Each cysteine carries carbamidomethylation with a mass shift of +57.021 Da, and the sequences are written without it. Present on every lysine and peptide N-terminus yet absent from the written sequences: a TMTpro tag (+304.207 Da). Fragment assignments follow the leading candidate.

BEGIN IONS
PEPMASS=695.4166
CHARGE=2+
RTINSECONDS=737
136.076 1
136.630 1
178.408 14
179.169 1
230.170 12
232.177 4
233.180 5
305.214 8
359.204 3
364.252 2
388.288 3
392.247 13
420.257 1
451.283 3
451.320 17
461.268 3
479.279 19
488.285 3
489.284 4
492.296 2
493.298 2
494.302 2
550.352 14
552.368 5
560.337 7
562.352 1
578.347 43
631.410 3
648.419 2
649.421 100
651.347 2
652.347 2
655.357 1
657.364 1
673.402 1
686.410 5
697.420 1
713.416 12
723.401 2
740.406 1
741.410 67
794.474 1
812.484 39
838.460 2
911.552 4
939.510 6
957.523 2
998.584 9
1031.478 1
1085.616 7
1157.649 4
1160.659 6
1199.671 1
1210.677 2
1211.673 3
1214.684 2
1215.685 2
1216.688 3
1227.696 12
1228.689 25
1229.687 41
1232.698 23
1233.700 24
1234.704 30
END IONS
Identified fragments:
451.320,y1 +K
552.368,y2 +T
649.421,y3 +P
812.484,y4 +Y
911.552,y5 +V
998.584,y6 +S
392.247,b1 +S
479.279,b2 +S
578.347,b3 +V
741.410,b4 +Y
838.460,b5 +P
939.510,b6 +T
631.410,y3-18
794.474,y4-18
461.268,b2-18
560.337,b3-18
723.401,b4-18
364.252,a1
451.283,a2
550.352,a3
713.416,a4
686.410,p-18^2
136.076,Y immonium
305.214,cleaved tag
What it could be: {"SSVYPTK": "99%"}
Mods: only the fixed ones
Chemical formula: C51[13C]14H106N10[15N]4O18
Monoisotopic mass: 1388.8161 Da
Backbone bonds with an ion: 6 of 6
Precursor neutral mass: 1388.819 Da
Specificity: one end was not made by the enzyme
Residues whose order the peaks leave open: none

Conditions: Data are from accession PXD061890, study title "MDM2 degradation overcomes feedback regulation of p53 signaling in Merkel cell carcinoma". Sample species: Homo sapiens. Protease for the digest: trypsin. Note that the data were acquired on Orbitrap Fusion Lumos with HCD fragmentation.